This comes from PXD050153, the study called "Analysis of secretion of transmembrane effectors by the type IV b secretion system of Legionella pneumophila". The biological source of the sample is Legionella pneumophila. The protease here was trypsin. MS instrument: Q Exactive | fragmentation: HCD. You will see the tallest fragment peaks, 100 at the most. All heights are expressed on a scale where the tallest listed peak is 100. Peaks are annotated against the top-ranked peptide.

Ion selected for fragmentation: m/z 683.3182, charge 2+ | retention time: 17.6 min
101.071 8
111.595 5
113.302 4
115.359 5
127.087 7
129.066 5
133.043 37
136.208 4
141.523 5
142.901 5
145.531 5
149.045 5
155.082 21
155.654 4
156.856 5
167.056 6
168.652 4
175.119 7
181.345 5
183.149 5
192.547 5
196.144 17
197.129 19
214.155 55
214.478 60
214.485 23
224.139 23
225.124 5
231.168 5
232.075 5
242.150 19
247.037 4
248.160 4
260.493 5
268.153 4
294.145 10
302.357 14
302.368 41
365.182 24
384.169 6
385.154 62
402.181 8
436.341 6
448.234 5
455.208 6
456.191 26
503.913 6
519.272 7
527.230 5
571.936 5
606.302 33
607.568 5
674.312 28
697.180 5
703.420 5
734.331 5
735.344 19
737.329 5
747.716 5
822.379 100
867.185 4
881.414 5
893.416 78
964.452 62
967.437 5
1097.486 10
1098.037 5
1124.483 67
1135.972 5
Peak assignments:
- 822.379: y7
- 893.416: y8
- 1124.483: y10
- 385.154: b3-NH3
- 964.452: y9
- 214.155: a2
- 133.043: immonium C(cam)
- 606.302: y5
- 674.312: precursor-H2O++
- 456.191: b4-NH3
- 224.139: b2-H2O
- 735.344: y6
- 242.150: b2
- 101.071: a1
- 402.181: b3
- 175.119: y1
- 519.272: y4
- 455.208: b4-H2O
- 384.169: b3-H2O
- 448.234: y3
- 527.230: b5-NH3
- 225.124: b2-NH3
- 232.075: internal C(+57.02)A
Sequence: QLC(+57.02)AASESAC(+57.02)IR
Conf.: firm
Elemental formula: C53H92N18O20S2
Intensity explained: 62%
Bond coverage: 9 of 11
Measured neutral mass: 1364.622 Da
Residues the ladder does not order: Q1-L2, C10-I11